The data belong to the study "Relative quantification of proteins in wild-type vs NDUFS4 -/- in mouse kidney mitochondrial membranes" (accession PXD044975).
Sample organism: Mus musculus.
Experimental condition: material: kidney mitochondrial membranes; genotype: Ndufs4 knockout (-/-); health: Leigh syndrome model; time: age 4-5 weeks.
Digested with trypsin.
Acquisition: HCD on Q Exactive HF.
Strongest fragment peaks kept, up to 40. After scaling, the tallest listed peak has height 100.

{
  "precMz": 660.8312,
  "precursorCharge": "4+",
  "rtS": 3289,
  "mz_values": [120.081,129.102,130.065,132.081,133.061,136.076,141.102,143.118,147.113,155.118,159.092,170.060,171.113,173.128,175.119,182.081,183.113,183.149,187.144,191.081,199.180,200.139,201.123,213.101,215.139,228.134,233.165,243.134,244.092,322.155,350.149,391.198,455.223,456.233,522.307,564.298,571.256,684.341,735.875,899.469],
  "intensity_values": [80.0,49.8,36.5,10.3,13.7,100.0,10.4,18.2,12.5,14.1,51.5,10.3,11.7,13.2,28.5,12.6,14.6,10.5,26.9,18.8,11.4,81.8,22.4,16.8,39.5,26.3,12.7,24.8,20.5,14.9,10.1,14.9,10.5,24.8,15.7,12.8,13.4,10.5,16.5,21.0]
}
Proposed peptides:
- NIYWTDYTLETIEVSKIDGSHR, 90%
Mods: none; Bonds covered: 9 of 21; Taxon: Mus musculus; Stretches of unproven order: N1-I2, W4-L9, E10-I12, E13-V14, S15-K16, G19-H21
Fragment matches: 136.076 is Y immonium, 159.092 is W immonium, 175.119 is y1, 187.144 is int(TL-CO), 200.139 is a2, 215.139 is int(TL), 228.134 is b2, 243.134 is int(LE), 322.155 is int(YW-CO), 350.149 is int(YW), 391.198 is b3, 456.233 is y4, 564.298 is y10++, 571.256 is y5, 684.341 is y6, 735.875 is y13++, 899.469 is y8